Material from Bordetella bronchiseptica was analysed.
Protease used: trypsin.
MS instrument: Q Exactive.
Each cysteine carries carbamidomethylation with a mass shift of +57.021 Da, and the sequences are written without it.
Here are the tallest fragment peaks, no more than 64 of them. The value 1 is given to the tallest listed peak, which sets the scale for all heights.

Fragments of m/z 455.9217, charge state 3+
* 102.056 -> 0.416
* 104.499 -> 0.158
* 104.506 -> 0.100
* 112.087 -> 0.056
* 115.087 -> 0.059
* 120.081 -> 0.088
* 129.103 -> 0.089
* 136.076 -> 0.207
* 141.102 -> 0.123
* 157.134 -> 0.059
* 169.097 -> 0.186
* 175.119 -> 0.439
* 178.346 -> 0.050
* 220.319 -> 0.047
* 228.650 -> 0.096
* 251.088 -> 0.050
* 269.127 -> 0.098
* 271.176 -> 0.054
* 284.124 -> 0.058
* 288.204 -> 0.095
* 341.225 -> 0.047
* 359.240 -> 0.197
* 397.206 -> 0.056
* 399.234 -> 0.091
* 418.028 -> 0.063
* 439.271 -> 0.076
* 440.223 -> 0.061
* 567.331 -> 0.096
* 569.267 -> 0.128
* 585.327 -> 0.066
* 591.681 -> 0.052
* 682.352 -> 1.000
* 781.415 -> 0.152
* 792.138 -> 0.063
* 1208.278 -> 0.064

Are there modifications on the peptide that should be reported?
No modifications to list.

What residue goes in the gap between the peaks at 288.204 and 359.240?
Difference 71.036, in line with alanine (A) (residue mass 71.037).

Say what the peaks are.
682.352 = b6, 175.119 = y1, 102.056 = Imm-E, 359.240 = y3, 169.097 = int. PA, 781.415 = b7, 141.102 = int. PA-CO, 567.331 = b5, 228.650 = y4(2+), 288.204 = y2, 399.234 = b3, 439.271 = y4-NH3, 585.327 = y5, 440.223 = int. RPAD, 284.124 = int. PAD, 112.087 = Imm-R-NH3, 397.206 = int. VEPA, 271.176 = y2-NH3

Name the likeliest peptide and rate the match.
IERPADVEPALR
P(correct): 99%

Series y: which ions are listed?
y1, y2, y3, y4 and y5.

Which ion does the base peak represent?
The signal at m/z 682.352 corresponds to b6, namely the first 6 residues (IERPAD), charge 1+.

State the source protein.
Acetolactate synthase (ilvB_1, A0ABR4RLB0), residues 517 to 528.

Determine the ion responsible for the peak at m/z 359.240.
Assignment for m/z 359.240: y3, i.e. the last 3 residues (ALR), charge 1+.